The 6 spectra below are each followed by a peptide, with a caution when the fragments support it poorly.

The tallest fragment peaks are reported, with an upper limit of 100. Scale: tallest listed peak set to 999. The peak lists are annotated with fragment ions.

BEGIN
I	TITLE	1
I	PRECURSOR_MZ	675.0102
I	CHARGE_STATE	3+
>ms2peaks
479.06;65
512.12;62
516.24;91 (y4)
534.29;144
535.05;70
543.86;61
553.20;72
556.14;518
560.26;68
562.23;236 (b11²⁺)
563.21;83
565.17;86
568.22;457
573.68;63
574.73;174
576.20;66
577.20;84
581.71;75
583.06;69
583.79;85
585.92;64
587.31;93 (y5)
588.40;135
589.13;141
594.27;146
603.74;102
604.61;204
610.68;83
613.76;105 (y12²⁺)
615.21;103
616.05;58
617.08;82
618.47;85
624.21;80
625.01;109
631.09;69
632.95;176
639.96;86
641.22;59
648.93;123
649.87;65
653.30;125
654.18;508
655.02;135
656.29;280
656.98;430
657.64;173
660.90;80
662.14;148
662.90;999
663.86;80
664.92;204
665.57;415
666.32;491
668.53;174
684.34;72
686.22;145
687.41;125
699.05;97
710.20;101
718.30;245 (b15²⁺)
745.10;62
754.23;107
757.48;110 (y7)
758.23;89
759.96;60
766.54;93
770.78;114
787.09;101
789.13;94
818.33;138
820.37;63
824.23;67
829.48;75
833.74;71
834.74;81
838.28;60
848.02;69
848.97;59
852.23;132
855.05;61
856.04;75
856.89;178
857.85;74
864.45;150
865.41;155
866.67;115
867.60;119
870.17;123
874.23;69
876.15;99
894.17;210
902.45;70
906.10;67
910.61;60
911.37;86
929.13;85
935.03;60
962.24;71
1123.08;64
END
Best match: ESGPDNVPPETAAAVAEVLR at M+1
P(correct): 75%
Observed mass: 2022.009 Da (M+1 peak)

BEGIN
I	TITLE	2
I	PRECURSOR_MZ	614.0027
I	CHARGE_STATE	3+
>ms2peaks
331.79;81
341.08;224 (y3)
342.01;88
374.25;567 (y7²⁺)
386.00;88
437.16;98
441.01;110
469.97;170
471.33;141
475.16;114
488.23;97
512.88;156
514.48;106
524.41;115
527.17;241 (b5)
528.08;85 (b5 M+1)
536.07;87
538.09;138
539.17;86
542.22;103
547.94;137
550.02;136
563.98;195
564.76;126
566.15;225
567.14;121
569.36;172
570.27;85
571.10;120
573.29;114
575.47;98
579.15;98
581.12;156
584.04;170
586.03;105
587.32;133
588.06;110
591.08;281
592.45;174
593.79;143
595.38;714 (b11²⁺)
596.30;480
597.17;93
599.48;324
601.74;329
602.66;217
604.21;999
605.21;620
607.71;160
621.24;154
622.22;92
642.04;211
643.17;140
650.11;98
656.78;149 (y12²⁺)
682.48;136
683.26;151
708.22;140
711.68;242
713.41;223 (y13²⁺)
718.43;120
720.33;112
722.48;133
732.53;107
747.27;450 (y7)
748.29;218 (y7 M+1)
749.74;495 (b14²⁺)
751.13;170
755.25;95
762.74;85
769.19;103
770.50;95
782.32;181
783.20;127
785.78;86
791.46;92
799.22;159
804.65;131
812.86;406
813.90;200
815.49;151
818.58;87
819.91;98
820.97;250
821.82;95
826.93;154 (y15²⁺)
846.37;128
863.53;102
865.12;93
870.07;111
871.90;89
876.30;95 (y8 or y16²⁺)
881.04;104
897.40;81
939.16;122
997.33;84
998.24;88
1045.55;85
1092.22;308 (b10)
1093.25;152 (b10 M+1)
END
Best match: SVNLLSSDFEPPIVPPK at M+1
P(correct): 99%
Explained intensity: 23%
Cleavages seen: 6 of 16
Organism: Ceratopteris richardii
Observed mass: 1838.986 Da (M+1 peak)

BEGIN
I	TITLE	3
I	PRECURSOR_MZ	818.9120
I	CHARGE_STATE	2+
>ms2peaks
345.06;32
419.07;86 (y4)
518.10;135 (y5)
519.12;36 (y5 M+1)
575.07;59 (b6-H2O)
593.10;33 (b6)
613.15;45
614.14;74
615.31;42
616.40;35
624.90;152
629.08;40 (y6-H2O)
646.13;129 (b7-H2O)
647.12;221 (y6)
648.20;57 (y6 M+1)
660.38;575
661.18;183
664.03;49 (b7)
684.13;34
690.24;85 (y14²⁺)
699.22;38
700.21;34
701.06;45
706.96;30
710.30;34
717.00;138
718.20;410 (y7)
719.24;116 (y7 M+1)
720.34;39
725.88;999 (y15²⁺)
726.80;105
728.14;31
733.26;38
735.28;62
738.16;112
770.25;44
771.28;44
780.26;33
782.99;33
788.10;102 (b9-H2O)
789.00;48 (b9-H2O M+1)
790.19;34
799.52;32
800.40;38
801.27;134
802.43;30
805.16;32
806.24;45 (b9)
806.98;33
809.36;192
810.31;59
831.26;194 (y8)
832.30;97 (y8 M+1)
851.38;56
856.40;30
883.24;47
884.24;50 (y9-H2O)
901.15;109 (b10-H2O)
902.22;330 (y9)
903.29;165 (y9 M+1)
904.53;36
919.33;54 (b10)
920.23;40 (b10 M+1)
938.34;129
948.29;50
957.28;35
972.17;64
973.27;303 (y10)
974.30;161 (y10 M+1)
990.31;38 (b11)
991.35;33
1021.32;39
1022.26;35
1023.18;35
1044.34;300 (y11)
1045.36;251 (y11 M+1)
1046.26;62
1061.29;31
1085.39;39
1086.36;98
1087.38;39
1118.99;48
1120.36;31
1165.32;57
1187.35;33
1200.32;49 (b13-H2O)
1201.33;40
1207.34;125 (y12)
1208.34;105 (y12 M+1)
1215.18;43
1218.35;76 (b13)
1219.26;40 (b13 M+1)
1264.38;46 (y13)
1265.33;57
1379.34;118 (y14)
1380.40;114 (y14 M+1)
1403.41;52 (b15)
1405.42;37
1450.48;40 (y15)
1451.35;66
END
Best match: SVAN[+0.9840]GYAAALAEVGQSK
P(correct): 95%
Explained intensity: 59%
Cleavages seen: 13 of 16
Organism: Ceratopteris richardii
Observed mass: 1635.809 Da

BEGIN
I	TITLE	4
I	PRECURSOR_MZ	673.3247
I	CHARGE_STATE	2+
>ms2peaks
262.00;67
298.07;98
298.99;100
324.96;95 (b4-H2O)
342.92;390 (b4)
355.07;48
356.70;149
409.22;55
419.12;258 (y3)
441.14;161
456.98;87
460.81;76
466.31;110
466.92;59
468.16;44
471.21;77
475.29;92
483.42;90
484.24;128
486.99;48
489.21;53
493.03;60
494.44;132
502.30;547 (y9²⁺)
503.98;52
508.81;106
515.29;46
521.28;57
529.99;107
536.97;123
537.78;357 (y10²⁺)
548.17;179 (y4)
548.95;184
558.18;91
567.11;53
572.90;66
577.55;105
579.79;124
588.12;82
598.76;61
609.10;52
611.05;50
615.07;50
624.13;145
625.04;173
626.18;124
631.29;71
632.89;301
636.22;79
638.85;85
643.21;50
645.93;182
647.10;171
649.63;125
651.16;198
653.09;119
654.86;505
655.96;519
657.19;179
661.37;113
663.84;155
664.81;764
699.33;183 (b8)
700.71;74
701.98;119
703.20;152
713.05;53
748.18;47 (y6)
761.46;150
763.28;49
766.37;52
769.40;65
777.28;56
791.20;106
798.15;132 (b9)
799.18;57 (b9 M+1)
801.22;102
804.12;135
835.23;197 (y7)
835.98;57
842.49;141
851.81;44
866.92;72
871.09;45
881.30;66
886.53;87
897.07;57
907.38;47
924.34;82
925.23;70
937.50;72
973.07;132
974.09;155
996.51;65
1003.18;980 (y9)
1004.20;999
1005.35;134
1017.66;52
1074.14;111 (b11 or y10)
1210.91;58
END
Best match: AAEAPASTVEM[+15.9949]PR
P(correct): 99%
Explained intensity: 25%
Cleavages seen: 7 of 12
Organism: Ceratopteris richardii
Observed mass: 1344.635 Da

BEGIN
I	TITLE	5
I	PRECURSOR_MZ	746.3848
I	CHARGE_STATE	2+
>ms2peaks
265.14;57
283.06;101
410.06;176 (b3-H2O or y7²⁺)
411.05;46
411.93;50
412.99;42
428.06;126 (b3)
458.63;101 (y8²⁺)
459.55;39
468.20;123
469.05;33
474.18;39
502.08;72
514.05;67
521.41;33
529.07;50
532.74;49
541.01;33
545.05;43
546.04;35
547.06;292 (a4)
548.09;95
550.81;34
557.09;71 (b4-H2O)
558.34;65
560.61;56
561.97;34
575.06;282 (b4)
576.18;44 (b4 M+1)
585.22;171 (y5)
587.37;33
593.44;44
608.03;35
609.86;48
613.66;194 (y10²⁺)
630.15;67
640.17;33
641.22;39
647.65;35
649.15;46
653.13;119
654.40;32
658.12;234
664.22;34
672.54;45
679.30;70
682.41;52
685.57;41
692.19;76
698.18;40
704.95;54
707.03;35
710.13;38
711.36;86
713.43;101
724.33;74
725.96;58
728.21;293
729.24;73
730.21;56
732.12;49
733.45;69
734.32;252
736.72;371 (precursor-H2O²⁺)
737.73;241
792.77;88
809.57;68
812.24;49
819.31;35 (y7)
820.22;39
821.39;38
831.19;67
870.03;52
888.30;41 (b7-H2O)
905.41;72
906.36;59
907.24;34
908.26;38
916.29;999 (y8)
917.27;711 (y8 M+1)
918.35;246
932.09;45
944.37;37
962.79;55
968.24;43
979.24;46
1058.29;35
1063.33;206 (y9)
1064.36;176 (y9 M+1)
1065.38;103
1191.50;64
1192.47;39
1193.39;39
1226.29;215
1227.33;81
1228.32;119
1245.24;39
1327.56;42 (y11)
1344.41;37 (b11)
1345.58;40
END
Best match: YTYFPSFPIEVK at M+1
P(correct): 99%
Explained intensity: 42%
Cleavages seen: 7 of 11
Organism: Ceratopteris richardii
Observed mass: 1490.755 Da (M+1 peak)

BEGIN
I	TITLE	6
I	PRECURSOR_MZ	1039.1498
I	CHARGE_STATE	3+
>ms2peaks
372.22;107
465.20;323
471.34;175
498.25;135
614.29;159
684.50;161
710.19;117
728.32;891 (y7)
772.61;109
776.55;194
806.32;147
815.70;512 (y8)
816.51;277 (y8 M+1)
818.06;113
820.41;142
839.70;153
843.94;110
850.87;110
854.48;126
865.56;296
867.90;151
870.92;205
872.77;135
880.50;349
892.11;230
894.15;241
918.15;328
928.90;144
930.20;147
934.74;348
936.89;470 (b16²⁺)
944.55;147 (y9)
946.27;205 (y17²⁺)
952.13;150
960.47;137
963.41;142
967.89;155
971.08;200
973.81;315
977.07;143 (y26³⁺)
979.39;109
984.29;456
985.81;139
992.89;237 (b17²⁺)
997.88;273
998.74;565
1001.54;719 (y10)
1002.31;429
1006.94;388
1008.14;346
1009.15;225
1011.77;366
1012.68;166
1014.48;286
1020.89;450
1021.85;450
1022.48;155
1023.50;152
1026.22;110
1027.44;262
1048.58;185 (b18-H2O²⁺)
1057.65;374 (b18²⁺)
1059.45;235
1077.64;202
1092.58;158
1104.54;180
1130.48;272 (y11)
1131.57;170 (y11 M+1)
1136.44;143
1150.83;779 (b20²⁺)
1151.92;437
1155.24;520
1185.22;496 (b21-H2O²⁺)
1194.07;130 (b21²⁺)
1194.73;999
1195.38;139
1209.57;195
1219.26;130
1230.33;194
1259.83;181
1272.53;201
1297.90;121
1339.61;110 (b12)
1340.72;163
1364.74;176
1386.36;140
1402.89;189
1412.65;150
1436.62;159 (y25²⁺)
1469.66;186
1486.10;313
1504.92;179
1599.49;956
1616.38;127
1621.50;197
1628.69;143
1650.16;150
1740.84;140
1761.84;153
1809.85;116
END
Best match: EGGLENDHMIQDQQYILEGESPGADLQK at M+1
P(correct): 85%
Alternative assignments: EGGLEN[+0.9840]DHMIQDQQYILEGESPGADLQK - 5%
The extra dalton could be deamidation or an isotope peak.
Explained intensity: 25%
Cleavages seen: 10 of 27
Organism: Ceratopteris richardii
Observed mass: 3114.428 Da (M+1 peak)

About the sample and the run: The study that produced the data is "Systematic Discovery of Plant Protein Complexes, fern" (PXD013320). Species sampled: Ceratopteris richardii. Digested with trypsin. The mass spectrometer was Orbitrap Fusion. The fragment scans are low resolution (about ±0.5 m/z).